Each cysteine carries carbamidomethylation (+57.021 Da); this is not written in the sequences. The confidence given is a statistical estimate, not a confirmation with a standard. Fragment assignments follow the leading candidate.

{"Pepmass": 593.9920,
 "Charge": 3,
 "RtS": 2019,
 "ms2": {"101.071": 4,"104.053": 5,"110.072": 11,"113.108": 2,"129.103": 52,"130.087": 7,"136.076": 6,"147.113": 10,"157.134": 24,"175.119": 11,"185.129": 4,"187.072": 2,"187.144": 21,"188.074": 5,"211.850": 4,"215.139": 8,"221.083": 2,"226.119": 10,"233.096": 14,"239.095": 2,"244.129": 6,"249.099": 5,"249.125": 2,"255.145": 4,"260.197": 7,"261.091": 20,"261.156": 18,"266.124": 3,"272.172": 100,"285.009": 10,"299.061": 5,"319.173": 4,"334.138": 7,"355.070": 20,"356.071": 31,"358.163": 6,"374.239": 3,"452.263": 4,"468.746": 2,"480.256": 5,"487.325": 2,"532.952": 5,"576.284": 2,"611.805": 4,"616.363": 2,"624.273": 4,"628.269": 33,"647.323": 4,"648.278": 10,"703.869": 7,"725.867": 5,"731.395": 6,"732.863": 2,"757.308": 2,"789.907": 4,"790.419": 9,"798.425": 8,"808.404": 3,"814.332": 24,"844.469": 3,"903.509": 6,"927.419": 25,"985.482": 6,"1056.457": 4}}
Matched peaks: 110.072 immonium H, 129.103 y1-H2O+, 130.087 y1-NH3+, 147.113 y1+, 157.134 a2+, 185.129 b2+, 244.129 y2-NH3+, 261.156 y2+, 358.163 int IDE, 374.239 y3+, 468.746 b8++, 487.325 y4+, 616.363 y5+, 647.323 b11++, 703.869 b12++, 725.867 y12-NH3++, 731.395 y6+, 789.907 y13-NH3++, 798.425 y13++, 808.404 b7+, 844.469 y7+
Peptide call: ALKENHDKIDELINK (99%)
Modified residues: none
Molecular formula: C77H130N22O26
Theoretical neutral mass: 1778.9527 Da
Precursor mass error: +0.8 ppm
Share of listed intensity explained: 29%
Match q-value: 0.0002
Protein: Transcription antitermination protein NusB (nusB, Q18B61)
Protein positions: 87-101
Taxon: Clostridioides difficile
Measured neutral mass: 1778.954 Da
Stretches of unproven order: A1-L2, K3-D7

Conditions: The sample was obtained from Clostridioides difficile 630. The sample: strain: 630; material: spores; extract: total spore proteins, urea 8 M. Enzymatic digestion was performed using trypsin. These are HCD spectra acquired on Q Exactive HF.